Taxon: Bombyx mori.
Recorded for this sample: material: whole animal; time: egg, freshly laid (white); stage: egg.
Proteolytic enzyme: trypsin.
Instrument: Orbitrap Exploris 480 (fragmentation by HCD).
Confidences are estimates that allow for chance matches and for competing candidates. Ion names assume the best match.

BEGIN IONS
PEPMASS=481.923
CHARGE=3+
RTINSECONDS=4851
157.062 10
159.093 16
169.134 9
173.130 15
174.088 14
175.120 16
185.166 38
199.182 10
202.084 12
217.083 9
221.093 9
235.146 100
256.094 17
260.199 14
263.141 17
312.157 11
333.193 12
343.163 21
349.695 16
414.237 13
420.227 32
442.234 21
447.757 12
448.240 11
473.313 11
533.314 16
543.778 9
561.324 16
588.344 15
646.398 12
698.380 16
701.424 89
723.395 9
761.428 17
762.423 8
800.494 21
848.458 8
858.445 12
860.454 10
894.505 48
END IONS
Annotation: 175.120 [y1] | 448.240 [y3] | 561.324 [y4] | 698.380 [y5] | 349.695 [y5++] | 894.505 [y7] | 447.757 [y7++] | 221.093 [b2]
Suggested sequence: YGSEIPVHILC[Carbamidomethyl]R (99%)
Elemental formula: C64H102N18O18S
Cleavages seen: 6 of 11
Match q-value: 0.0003
Organism: Bombyx mori
Likely also present: NSDLISWK/2 at m/z 481.75, with 202.084 [b2] | 333.193 [y2] | 420.227 [y3] | 533.314 [y4] | 646.398 [y5] | 761.428 [y6] | 848.458 [y7]